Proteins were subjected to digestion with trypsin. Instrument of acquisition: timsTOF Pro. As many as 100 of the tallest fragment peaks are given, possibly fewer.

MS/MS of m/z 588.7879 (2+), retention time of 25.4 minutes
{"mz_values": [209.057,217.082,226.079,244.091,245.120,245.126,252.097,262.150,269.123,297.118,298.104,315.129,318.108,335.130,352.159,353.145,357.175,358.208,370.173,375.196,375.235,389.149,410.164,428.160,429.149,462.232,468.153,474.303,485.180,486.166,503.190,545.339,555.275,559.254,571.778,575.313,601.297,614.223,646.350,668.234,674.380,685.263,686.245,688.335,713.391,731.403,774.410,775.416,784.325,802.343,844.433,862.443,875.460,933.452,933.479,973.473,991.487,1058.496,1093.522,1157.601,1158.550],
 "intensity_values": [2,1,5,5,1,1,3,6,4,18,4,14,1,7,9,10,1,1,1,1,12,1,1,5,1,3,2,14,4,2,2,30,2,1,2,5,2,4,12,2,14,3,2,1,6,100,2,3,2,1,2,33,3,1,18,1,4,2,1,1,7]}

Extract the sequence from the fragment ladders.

With m/z 588.7879 and charge 2+, the precursor has a neutral mass of 1175.561 Da.

y fragments, read from the C-terminus, starting with one water and one proton (19.018):
y2 262.150: +243.132 = a gap (could be D + K, or R + S, in either order)
y3 375.235: +113.085 = L/I
y4 474.303: +99.068 = V
y5 545.339: +71.036 = A
y6 674.380: +129.041 = E
y7 731.403: +57.023 = G
y8 862.443: +131.040 = M
y9 933.479: +71.036 = A
Gap from the last y ion to MH+: 243.09 = a gap (could be D + Q, or E + N, or G + W, in either order)

Starting from a proton (1.007), the b series reads from the N-terminus:
b2 244.091: +243.084 = a gap (could be D + Q, or E + N, or G + W, in either order)
b3 315.129: +71.038 = A
b5 503.190: +188.061 = a gap (could be G + M, or S + T, in either order)
b(n) 802.343: +299.153 = a gap (could be L/I + W, in either order)
From: last b ion; to: whole peptide (MH+ - H2O); difference: 356.21 = a stretch that the mass alone does not identify

Putting the steps together: [243.084]AMGEAVL[243.132]. This is not a full sequence. I and L are not distinguished.

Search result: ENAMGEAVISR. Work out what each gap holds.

243.084 = EN (calculated 243.086)
243.132 = SR (calculated 243.133)
Whole peptide: calculated 1175.560 Da, measured 1175.561.

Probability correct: 0.99
Marked peaks: 226.079 is b2-H2O, 244.091 is b2, 245.126 is y2-NH3, 262.150 is y2, 297.118 is b3-H2O, 298.104 is b3-NH3, 315.129 is b3, 357.175 is internal-GEAV, 358.208 is y3-NH3, 375.235 is y3, 389.149 is internal-AMGE, 428.160 is b4-H2O, 474.303 is y4, 485.180 is b5-H2O, 486.166 is b5-NH3, 503.190 is b5, 545.339 is y5, 614.223 is b6-H2O, 674.380 is y6, 685.263 is b7-H2O, 686.245 is b7-NH3, 713.391 is y7-H2O, 731.403 is y7, 784.325 is b8-H2O, 802.343 is b8, 844.433 is y8-H2O, 862.443 is y8, 933.479 is y9